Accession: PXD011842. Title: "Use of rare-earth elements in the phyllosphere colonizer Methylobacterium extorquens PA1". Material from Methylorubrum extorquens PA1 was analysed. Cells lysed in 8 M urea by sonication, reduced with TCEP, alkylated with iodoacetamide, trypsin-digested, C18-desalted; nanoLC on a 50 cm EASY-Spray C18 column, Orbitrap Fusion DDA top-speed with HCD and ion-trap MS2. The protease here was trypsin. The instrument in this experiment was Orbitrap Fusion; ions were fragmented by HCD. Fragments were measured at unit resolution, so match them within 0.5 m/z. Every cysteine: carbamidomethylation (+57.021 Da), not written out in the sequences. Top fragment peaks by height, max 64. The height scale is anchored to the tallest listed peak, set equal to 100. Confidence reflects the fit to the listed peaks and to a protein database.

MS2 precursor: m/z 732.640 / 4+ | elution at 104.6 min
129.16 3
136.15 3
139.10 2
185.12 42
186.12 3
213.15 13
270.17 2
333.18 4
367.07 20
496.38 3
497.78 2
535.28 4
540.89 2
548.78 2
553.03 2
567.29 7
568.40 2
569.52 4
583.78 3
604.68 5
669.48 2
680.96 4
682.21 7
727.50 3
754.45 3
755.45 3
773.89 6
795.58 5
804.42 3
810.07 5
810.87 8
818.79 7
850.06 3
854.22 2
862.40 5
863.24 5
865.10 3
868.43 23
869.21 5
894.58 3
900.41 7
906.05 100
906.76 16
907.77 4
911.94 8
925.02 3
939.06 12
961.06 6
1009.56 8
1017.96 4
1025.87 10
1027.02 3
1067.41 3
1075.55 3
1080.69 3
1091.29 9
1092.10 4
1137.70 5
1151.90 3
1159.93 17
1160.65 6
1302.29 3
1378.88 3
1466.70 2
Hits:
1) IVLGVQHMSDLVQEQLKDVLDAYASR (confidence 0.99)
Matched intensity: 61%
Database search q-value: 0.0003
From protein: Phosphate-specific transport system accessory protein PhoU (phoU, A0A1S1P8I1)
Protein positions: 120-145
Taxon: Methylorubrum extorquens
Neutral mass: 2926.531 Da
Stretches of unproven order: L3-Q6, S9-D10, L11-Q13, Q15-L16, A24-R26
Peak labels: {"906.05": "y24(3+)", "185.12": "a2", "868.43": "y23(3+) or y15(2+)", "1159.93": "y20(2+)", "213.15": "b2", "939.06": "y25(3+)", "1025.87": "y18(2+)", "1091.29": "y19(2+)", "1009.56": "y9", "682.21": "y6", "567.29": "y5", "1137.70": "y10", "795.58": "y7", "569.52": "y10(2+)", "333.18": "y3", "496.38": "y4", "1080.69": "b10", "754.45": "y13(2+)", "894.58": "y8", "1378.88": "y12", "136.15": "Imm-Y", "568.40": "y5+i", "540.89": "b10(2+)"}